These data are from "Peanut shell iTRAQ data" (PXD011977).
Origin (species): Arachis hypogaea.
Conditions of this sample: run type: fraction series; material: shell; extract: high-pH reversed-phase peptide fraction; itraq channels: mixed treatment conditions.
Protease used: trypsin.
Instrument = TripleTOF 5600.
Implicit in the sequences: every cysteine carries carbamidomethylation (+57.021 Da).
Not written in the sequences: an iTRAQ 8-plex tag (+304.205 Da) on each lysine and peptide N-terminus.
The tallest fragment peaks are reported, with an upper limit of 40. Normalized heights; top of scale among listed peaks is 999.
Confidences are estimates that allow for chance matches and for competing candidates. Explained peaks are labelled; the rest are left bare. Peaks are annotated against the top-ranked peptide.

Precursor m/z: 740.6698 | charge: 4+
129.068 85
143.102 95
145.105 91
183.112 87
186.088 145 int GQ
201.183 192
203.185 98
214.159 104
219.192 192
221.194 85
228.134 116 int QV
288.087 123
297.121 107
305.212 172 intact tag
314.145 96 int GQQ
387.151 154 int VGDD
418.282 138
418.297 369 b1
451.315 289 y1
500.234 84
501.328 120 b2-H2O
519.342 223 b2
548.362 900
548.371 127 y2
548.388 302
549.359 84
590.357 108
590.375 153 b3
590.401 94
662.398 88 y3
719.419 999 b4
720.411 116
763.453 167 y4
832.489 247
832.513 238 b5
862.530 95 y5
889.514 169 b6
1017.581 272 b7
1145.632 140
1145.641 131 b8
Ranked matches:
  LTAEIGQQVQIVGDDLLVTNPK | 99%
Monoisotopic mass: 2958.6851 Da
Bonds covered: 13 of 21
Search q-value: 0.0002
Neutral mass: 2958.650 Da
Residues the ladder does not order: V9-L17